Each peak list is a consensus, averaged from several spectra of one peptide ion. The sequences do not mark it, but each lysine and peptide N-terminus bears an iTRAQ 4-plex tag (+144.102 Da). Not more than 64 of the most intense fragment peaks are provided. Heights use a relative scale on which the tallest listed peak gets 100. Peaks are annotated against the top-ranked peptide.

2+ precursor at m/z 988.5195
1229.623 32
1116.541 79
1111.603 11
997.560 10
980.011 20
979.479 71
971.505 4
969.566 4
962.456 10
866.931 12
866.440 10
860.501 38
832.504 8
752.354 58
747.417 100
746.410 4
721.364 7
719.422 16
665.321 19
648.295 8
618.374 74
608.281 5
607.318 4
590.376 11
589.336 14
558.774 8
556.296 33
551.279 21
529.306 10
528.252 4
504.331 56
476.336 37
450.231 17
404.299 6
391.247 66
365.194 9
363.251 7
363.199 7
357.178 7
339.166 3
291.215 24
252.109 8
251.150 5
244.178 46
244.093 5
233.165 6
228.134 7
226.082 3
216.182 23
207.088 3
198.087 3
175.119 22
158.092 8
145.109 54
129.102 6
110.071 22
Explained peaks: 175.119 y1+; 363.199 y3+; 450.231 y4+; 551.279 y5+; 665.321 y6+; 752.354 y7+; 979.479 y9+; 1116.541 y10+; 558.774 y10++; 1229.623 y11+; 866.931 y15++; 244.178 b1+; 391.247 b2+; 504.331 b3+; 618.374 b4+; 747.417 b5+; 860.501 b6+; 997.560 b7+; 1111.603 b8+; 158.092 y1-NH3+; 648.295 y6-NH3+; 962.456 y9-NH3+; 216.182 a1+; 363.251 a2+; 476.336 a3+; 590.376 a4+; 719.422 a5+; 832.504 a6+; 969.566 a7+; 980.011 p-NH3++; 226.082 int. NE-H2O; 228.134 int. IN; 244.093 int. NE; 251.150 int. LH; 252.109 int. HN; 339.166 int. INE-H2O; 357.178 int. INE; 365.194 int. LHN; 110.071 imm. H; 145.109 whole tag
Proposed peptide: VFINELHNISNTSSTR
Confidence: confident
Lower-ranked matches: none
Elemental formula: C82[13C]3H138N25[15N]O28 | Calculated monoisotopic mass: 1975.0245 Da | Residues the ladder does not order: S14-T15

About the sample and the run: Taxon: Plasmodium falciparum. Ion dissociation was performed by HCD.